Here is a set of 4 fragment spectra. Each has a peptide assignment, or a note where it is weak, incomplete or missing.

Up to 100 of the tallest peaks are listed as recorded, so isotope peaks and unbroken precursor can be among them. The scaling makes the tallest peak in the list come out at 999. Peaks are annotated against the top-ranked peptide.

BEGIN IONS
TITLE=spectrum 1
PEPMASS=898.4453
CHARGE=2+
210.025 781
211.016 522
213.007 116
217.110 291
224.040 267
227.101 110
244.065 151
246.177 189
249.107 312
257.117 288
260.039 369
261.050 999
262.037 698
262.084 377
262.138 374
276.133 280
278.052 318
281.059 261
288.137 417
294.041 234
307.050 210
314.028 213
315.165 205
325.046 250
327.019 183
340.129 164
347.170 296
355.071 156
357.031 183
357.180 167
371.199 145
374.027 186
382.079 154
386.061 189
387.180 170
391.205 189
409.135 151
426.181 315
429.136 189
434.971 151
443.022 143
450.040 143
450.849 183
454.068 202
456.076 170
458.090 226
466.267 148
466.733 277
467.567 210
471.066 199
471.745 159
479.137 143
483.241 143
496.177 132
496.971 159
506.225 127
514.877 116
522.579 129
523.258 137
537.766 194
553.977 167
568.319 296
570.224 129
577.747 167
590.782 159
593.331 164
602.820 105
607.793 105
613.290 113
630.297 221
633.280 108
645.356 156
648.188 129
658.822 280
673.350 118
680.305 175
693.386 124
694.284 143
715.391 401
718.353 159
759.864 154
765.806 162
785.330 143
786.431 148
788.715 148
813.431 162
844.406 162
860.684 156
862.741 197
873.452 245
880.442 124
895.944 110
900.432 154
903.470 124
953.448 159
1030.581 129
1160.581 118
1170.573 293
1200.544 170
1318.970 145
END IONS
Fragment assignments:
y3 +AAT	262.14
b5	568.32
b6 +F	715.39
b7 +A	786.43
b8 +S	873.45
b11++ +SGG	537.77
b13++ +NA	630.30
b14++ +G	658.82
y4-H2O	315.17
b9-H2O++	471.75
b12-H2O	1170.57
Plausible peptides:
1. RSPQVFASSGGNAGFAAAT | 0.35
Neutral mass: 1794.876 Da

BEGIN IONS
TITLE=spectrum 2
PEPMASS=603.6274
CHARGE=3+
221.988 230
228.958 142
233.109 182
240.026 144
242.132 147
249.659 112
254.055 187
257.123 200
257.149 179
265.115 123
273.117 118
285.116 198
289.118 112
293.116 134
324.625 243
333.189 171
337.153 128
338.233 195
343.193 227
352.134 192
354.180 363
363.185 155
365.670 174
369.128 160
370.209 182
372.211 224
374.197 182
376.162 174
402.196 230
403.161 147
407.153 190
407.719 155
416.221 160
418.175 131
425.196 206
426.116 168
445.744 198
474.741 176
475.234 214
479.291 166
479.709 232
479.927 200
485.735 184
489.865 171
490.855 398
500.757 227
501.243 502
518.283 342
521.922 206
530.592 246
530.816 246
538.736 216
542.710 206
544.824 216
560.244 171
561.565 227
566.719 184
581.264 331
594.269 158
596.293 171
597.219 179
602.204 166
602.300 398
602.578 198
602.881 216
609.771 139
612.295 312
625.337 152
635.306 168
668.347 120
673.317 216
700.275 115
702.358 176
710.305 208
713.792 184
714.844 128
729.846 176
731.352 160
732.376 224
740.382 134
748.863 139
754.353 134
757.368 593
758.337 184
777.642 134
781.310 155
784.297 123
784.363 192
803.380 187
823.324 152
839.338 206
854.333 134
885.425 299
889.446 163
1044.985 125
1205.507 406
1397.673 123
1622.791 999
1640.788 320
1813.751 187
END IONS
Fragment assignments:
y3 +YYR	501.24
y5 +QQ	757.37
y6 +Q	885.43
y9++ +QQQ	635.31
y10 +Q	1397.67
y12 +PQ	1622.79
b6	668.35
y12-NH3++	803.38
Plausible peptides:
1. SVPQQQQQQQQYYR | 0.55
Neutral mass: 1807.860 Da

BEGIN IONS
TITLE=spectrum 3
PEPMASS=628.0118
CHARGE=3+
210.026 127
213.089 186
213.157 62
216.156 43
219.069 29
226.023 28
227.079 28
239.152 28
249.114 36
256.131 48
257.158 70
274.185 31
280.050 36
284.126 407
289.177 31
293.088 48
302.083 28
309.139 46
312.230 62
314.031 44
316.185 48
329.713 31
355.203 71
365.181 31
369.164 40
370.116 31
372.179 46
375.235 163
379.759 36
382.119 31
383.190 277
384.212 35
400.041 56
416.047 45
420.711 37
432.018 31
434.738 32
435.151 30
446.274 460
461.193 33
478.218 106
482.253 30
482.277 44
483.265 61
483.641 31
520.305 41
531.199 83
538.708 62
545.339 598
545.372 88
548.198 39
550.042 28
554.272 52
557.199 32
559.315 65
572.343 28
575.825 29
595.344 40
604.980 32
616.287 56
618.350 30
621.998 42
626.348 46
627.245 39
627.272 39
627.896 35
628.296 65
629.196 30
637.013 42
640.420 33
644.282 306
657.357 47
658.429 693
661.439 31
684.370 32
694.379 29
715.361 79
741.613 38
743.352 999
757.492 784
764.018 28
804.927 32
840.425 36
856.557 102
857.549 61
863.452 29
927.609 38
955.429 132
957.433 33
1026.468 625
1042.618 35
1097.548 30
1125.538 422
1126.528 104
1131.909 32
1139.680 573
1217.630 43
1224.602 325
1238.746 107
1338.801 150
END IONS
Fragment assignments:
y2 +VR	274.19
y3 +T	375.24
y4 +A	446.27
y5 +V	545.34
y6 +L	658.43
y6++	329.71
y7 +V	757.49
y8 +V	856.56
y9 +A	927.61
y10 +D	1042.62
y11 +P	1139.68
y12 +V	1238.75
b5	531.20
b6 +L	644.28
b7 +V	743.35
b7++	372.18
b8++ +P	420.71
b9 +D	955.43
b9++	478.22
b10 +A	1026.47
b11 +V	1125.54
b12 +V	1224.60
b16++	804.93
y2-NH3	257.16
y6-H2O	640.42
b3-NH3	370.12
b11-H2O++	554.27
a6	616.29
a11	1097.55
internal PDA	284.13
internal VVL	312.23
internal VPDA	383.19
internal PDAVVL	595.34
Plausible peptides:
1. C[Pyro-carbamidomethyl]RSSGLVPDAVVLVATVR | 0.70
Neutral mass: 1881.014 Da

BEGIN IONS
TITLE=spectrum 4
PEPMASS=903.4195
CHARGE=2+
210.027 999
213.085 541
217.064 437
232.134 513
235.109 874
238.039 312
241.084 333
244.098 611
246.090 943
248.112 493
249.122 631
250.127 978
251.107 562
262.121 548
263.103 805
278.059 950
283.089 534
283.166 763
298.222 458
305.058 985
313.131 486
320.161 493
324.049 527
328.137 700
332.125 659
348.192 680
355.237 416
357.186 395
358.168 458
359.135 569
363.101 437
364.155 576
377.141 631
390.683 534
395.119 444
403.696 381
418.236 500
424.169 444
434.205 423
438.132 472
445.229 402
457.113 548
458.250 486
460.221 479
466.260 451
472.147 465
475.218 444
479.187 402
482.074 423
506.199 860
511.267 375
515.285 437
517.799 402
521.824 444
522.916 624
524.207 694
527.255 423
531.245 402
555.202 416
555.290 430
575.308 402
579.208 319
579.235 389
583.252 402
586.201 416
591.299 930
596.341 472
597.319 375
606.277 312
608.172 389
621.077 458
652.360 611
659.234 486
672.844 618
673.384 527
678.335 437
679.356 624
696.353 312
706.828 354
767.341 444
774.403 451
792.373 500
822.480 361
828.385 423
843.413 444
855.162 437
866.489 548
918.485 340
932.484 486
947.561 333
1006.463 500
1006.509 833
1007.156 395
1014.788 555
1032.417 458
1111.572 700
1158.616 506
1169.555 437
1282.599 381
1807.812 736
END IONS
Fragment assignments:
y5	591.30
y6 +S	678.34
y7 +N	792.37
y9 +DV	1006.46
y10 +Y	1169.56
y11 +L	1282.60
b2 +N[Deamidated]F	263.10
b3 +N	377.14
b4 +F	524.21
y12-NH3++	706.83
b3-H2O	359.14
b4-H2O	506.20
a2	235.11
Plausible peptides:
1. N[Deamidated]FNFLYDVNSSIEDK | 0.75
2. NFN[Deamidated]FLYDVNSSIEDK | 0.20
Neutral mass: 1804.824 Da

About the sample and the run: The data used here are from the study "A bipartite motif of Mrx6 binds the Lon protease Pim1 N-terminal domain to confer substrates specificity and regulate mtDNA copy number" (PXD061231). The biological source of the sample is Saccharomyces cerevisiae. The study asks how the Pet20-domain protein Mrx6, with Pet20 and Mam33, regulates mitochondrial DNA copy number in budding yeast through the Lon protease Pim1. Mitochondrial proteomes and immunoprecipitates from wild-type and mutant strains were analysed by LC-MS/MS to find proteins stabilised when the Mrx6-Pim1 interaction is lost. Digestion of the proteins employed trypsin. The instrument used was impact II. Note that fragments of known charge are reported as if singly charged.